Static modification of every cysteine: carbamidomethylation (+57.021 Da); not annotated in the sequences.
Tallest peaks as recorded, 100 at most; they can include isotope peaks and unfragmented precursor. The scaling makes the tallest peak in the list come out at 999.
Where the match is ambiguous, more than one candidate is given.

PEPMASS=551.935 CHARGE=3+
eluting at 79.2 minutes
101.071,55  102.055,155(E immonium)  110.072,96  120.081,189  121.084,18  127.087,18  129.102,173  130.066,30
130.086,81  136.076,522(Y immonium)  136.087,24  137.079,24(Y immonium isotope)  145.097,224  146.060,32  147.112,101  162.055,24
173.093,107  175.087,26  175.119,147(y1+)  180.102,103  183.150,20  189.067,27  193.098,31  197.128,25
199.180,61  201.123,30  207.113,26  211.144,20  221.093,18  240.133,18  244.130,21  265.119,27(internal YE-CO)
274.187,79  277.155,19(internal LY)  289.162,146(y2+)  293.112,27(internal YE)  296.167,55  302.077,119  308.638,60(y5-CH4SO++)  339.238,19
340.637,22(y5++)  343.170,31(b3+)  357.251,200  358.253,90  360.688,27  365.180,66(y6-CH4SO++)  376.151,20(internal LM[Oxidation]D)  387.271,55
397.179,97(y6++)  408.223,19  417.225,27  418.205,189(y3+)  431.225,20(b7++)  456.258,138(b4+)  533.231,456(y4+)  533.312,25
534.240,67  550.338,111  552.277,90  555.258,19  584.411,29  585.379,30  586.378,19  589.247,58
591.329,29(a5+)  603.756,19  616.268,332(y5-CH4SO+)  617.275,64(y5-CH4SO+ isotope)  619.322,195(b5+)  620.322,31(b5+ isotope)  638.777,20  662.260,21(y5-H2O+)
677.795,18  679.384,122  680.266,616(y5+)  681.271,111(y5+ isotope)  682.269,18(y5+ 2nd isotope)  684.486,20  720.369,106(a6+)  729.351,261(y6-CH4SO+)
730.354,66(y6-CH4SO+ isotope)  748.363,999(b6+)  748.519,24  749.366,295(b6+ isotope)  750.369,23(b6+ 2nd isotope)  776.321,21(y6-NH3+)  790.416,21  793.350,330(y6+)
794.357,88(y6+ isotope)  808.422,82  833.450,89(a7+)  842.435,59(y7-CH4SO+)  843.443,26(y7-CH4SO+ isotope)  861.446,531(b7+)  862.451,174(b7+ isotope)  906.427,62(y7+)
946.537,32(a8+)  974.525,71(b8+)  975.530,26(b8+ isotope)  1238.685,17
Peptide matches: {"ARDLYEILM[Oxidation]DENR": "very strong"}
Calculated mass: 1652.7828 Da
Share of listed intensity explained: 69%
Bonds covered: 10 of 12
Observed mass: 1652.783 Da

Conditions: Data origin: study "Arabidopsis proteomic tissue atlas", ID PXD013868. Organism: Arabidopsis thaliana. The sample: strain: Columbia-0; genotype: wild type. The proteins were cleaved with trypsin. Data were collected with HCD fragmentation on Q Exactive HF.